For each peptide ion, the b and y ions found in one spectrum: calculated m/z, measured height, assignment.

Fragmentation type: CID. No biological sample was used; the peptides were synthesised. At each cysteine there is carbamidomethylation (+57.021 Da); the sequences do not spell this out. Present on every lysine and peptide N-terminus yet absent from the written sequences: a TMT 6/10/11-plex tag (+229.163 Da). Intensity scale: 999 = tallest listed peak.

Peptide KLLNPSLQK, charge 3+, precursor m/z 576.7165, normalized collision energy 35
mz[294.218]=90 "b1 2+"
mz[350.760]=220 "b2 2+"
mz[376.276]=170 "y1"
mz[401.255]=160 "y5 2+"
mz[407.302]=430 "b3 2+"
mz[458.277]=20 "y6 2+"
mz[464.323]=999 "b4 2+"
mz[504.334]=250 "y2"
mz[512.850]=100 "b5 2+"
mz[556.366]=260 "b6 2+"
mz[587.428]=30 "b1"
mz[612.908]=110 "b7 2+"
mz[617.418]=200 "y3"
mz[676.937]=70 "b8 2+"
mz[700.512]=30 "b2"
mz[704.450]=100 "y4"
mz[801.503]=360 "y5"
mz[813.596]=60 "b3"
mz[915.546]=120 "y6"
mz[927.639]=170 "b4"
mz[1028.630]=20 "y7"
mz[1141.714]=10 "y8"

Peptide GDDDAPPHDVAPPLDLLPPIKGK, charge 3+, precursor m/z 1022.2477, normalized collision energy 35
mz[376.276]=200 "y1"
mz[433.297]=29 "y2"
mz[517.246]=143 "b3"
mz[549.376]=571 "y6 2+"
mz[575.254]=57 "b9 2+"
mz[605.918]=57 "y7 2+"
mz[624.788]=86 "b10 2+"
mz[632.273]=342 "b4"
mz[660.307]=143 "b11 2+"
mz[662.460]=143 "y8 2+"
mz[703.310]=171 "b5"
mz[708.833]=57 "b12 2+"
mz[719.974]=86 "y9 2+"
mz[776.516]=57 "y10 2+"
mz[790.555]=57 "y3"
mz[800.362]=86 "b6"
mz[813.902]=114 "b14 2+"
mz[825.042]=29 "y11 2+"
mz[871.415]=428 "b15 2+"
mz[873.568]=685 "y12 2+"
mz[897.415]=29 "b7"
mz[903.639]=57 "y4"
mz[909.087]=143 "y13 2+"
mz[927.957]=371 "b16 2+"
mz[958.621]=571 "y14 2+"
mz[984.499]=885 "b17 2+"
mz[1000.692]=742 "y5"
mz[1034.474]=57 "b8"
mz[1081.552]=57 "b19 2+"
mz[1084.664]=57 "y16 2+"
mz[1097.745]=999 "y6"
mz[1133.190]=57 "y17 2+"
mz[1149.501]=143 "b9"
mz[1210.829]=114 "y7"
mz[1217.235]=171 "y19 2+"
mz[1248.569]=143 "b10"
mz[1274.749]=57 "y20 2+"
mz[1316.723]=57 "b21 2+"
mz[1319.607]=514 "b11"
mz[1323.913]=86 "y8"
mz[1332.262]=29 "y21 2+"
mz[1345.234]=86 "b22 2+"
mz[1389.776]=29 "y22 2+"
mz[1438.940]=57 "y9"
mz[1741.823]=29 "b15"
mz[1746.129]=143 "y12"
mz[1967.991]=86 "b17"

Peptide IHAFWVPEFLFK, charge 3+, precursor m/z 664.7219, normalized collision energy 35
mz[343.254]=30 "b1"
mz[349.713]=20 "b4 2+"
mz[376.276]=130 "y1"
mz[442.753]=380 "b5 2+"
mz[480.313]=20 "b2"
mz[492.287]=619 "b6 2+"
mz[505.300]=999 "y6 2+"
mz[523.344]=400 "y2"
mz[540.813]=40 "b7 2+"
mz[551.350]=30 "b3"
mz[554.834]=80 "y7 2+"
mz[605.335]=170 "b8 2+"
mz[636.428]=240 "y3"
mz[647.873]=50 "y8 2+"
mz[678.869]=240 "b9 2+"
mz[698.419]=70 "b4"
mz[721.408]=60 "y9 2+"
mz[735.411]=599 "b10 2+"
mz[783.497]=140 "y4"
mz[808.945]=190 "b11 2+"
mz[825.456]=20 "y11 2+"
mz[884.498]=40 "b5"
mz[912.539]=20 "y5"
mz[983.566]=519 "b6"
mz[1009.592]=410 "y6"
mz[1108.660]=10 "y7"

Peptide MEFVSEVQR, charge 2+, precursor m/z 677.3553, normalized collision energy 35
mz[303.178]=30 "y2"
mz[361.211]=280 "b1"
mz[402.246]=679 "y3"
mz[490.253]=699 "b2"
mz[497.254]=10 "y8 2+"
mz[531.289]=40 "y4"
mz[618.321]=280 "y5"
mz[637.322]=370 "b3"
mz[717.389]=220 "y6"
mz[736.390]=470 "b4"
mz[823.422]=210 "b5"
mz[864.457]=679 "y7"
mz[952.465]=999 "b6"
mz[993.500]=569 "y8"
mz[1051.533]=500 "b7"
mz[1179.592]=340 "b8"

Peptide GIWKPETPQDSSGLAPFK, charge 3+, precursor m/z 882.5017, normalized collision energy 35
mz[287.192]=20 "b1"
mz[376.276]=120 "y1"
mz[400.276]=60 "b2"
mz[472.310]=140 "b4 2+"
mz[523.344]=40 "y2"
mz[585.358]=270 "b6 2+"
mz[586.355]=70 "b3"
mz[620.397]=689 "y3"
mz[635.882]=140 "b7 2+"
mz[688.375]=40 "y11 2+"
mz[691.434]=280 "y4"
mz[738.898]=20 "y12 2+"
mz[748.437]=100 "b9 2+"
mz[804.518]=50 "y5"
mz[805.951]=999 "b10 2+"
mz[849.467]=110 "b11 2+"
mz[851.946]=40 "y14 2+"
mz[861.540]=120 "y6"
mz[892.983]=70 "b12 2+"
mz[921.494]=160 "b13 2+"
mz[943.613]=170 "b4"
mz[948.572]=70 "y7"
mz[978.036]=480 "b14 2+"
mz[1013.554]=749 "b15 2+"
mz[1030.575]=50 "y15 2+"
mz[1035.604]=310 "y8"
mz[1123.615]=80 "y16 2+"
mz[1135.615]=30 "b17 2+"
mz[1150.631]=50 "y9"
mz[1169.708]=50 "b6"
mz[1180.157]=20 "y17 2+"
mz[1270.756]=80 "b7"
mz[1375.742]=80 "y11"
mz[1476.790]=40 "y12"
mz[1702.885]=50 "y14"

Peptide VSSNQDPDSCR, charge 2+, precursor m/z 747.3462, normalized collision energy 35
mz[329.239]=40 "b1"
mz[416.271]=20 "b2"
mz[422.182]=280 "y3"
mz[617.346]=50 "b4"
mz[634.261]=879 "y5"
mz[860.431]=999 "b6"
mz[1072.511]=170 "b8"
mz[1078.422]=10 "y9"
mz[1165.454]=50 "y10"

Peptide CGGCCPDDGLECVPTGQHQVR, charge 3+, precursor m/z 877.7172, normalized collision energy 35
mz[390.201]=20 "b1"
mz[402.246]=40 "y3"
mz[413.220]=10 "y7 2+"
mz[447.222]=20 "b2"
mz[461.746]=160 "y8 2+"
mz[504.244]=20 "b3"
mz[511.281]=30 "y9 2+"
mz[539.305]=70 "y4"
mz[591.296]=30 "y10 2+"
mz[655.817]=20 "y11 2+"
mz[664.274]=80 "b4"
mz[667.363]=30 "y5"
mz[712.359]=10 "y12 2+"
mz[724.385]=70 "y6"
mz[740.870]=180 "y13 2+"
mz[798.383]=80 "y14 2+"
mz[824.305]=500 "b5"
mz[825.433]=140 "y7"
mz[855.897]=120 "y15 2+"
mz[904.423]=70 "y16 2+"
mz[921.358]=10 "b6"
mz[922.485]=999 "y8"
mz[1021.554]=100 "y9"
mz[1036.385]=100 "b7"
mz[1064.454]=10 "y18 2+"
mz[1092.965]=20 "y19 2+"
mz[1115.453]=50 "b18 2+"
mz[1121.475]=10 "y20 2+"
mz[1151.412]=200 "b8"
mz[1179.482]=60 "b19 2+"
mz[1181.584]=100 "y10"
mz[1208.433]=130 "b9"
mz[1229.016]=80 "b20 2+"
mz[1310.627]=60 "y11"
mz[1321.517]=90 "b10"
mz[1450.560]=70 "b11"
mz[1480.733]=10 "y13"
mz[1610.590]=20 "b12"
mz[1709.659]=70 "b13"
mz[1710.786]=40 "y15"

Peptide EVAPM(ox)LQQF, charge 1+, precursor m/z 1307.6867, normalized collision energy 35
mz[422.203]=40 "y3"
mz[458.281]=220 "b2"
mz[529.318]=599 "b3"
mz[535.287]=20 "y4"
mz[626.371]=60 "b4"
mz[682.323]=10 "y5"
mz[773.406]=150 "b5"
mz[779.376]=909 "y6"
mz[850.413]=200 "y7"
mz[886.491]=310 "b6"
mz[949.481]=80 "y8"
mz[1014.549]=709 "b7"
mz[1142.608]=999 "b8"

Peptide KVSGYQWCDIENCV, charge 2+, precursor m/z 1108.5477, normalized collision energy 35
mz[587.428]=80 "b1"
mz[634.286]=10 "y5"
mz[654.379]=50 "b7 2+"
mz[686.497]=60 "b2"
mz[734.395]=60 "b8 2+"
mz[773.529]=40 "b3"
mz[791.908]=999 "b9 2+"
mz[830.550]=30 "b4"
mz[848.450]=250 "b10 2+"
mz[909.344]=10 "y7"
mz[912.971]=250 "b11 2+"
mz[969.993]=200 "b12 2+"
mz[993.613]=110 "b5"
mz[1050.008]=240 "b13 2+"
mz[1121.672]=160 "b6"
mz[1307.751]=110 "b7"
mz[1467.782]=50 "b8"
mz[1582.809]=110 "b9"
mz[1695.893]=60 "b10"
mz[1824.935]=40 "b11"
mz[1938.978]=10 "b12"

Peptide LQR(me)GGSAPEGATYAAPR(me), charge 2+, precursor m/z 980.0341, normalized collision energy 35
mz[286.187]=30 "y2"
mz[343.254]=70 "b1"
mz[357.224]=20 "y3"
mz[410.719]=20 "y8 2+"
mz[428.262]=20 "y4"
mz[471.313]=120 "b2"
mz[559.285]=50 "y11 2+"
mz[570.322]=90 "b9 2+"
mz[591.325]=40 "y5"
mz[598.833]=40 "b10 2+"
mz[602.801]=110 "y12 2+"
mz[634.351]=110 "b11 2+"
mz[641.430]=110 "b3"
mz[684.875]=310 "b12 2+"
mz[692.373]=80 "y6"
mz[698.451]=50 "b4"
mz[744.881]=90 "y15 2+"
mz[755.473]=40 "b5"
mz[763.410]=30 "y7"
mz[766.407]=370 "b13 2+"
mz[801.925]=999 "b14 2+"
mz[808.911]=60 "y16 2+"
mz[820.431]=679 "y8"
mz[837.444]=759 "b15 2+"
mz[842.505]=70 "b6"
mz[885.970]=120 "b16 2+"
mz[913.542]=300 "b7"
mz[949.474]=789 "y9"
mz[1010.594]=60 "b8"
mz[1046.526]=200 "y10"
mz[1117.564]=60 "y11"
mz[1139.637]=430 "b9"
mz[1196.658]=30 "b10"
mz[1204.596]=20 "y12"
mz[1261.617]=100 "y13"
mz[1267.696]=70 "b11"
mz[1318.639]=310 "y14"
mz[1368.743]=60 "b12"
mz[1488.755]=50 "y15"
mz[1531.807]=40 "b13"
mz[1602.844]=90 "b14"
mz[1616.814]=10 "y16"
mz[1673.881]=310 "b15"
mz[1770.934]=40 "b16"

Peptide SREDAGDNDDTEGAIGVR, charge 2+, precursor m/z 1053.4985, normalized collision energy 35
mz[317.202]=10 "b1"
mz[331.209]=30 "y3"
mz[444.293]=30 "y4"
mz[473.303]=90 "b2"
mz[572.352]=290 "y6"
mz[573.773]=50 "y11 2+"
mz[595.268]=20 "b9 2+"
mz[602.346]=50 "b3"
mz[652.781]=30 "b10 2+"
mz[701.394]=40 "y7"
mz[703.305]=20 "b11 2+"
mz[717.373]=739 "b4"
mz[788.410]=40 "b5"
mz[796.337]=20 "b13 2+"
mz[802.442]=969 "y8"
mz[817.350]=10 "y16 2+"
mz[831.856]=90 "b14 2+"
mz[845.431]=50 "b6"
mz[888.398]=60 "b15 2+"
mz[895.401]=40 "y17 2+"
mz[916.908]=40 "b16 2+"
mz[917.469]=819 "y9"
mz[960.458]=999 "b7"
mz[966.443]=80 "b17 2+"
mz[1032.496]=110 "y10"
mz[1074.501]=20 "b8"
mz[1146.539]=839 "y11"
mz[1189.528]=609 "b9"
mz[1261.566]=20 "y12"
mz[1304.555]=669 "b10"
mz[1318.587]=90 "y13"
mz[1389.624]=669 "y14"
mz[1405.603]=10 "b11"
mz[1504.651]=60 "y15"
mz[1534.646]=160 "b12"
mz[1633.694]=40 "y16"
mz[1662.704]=10 "b14"
mz[1775.788]=20 "b15"
mz[1832.810]=20 "b16"
mz[1931.878]=90 "b17"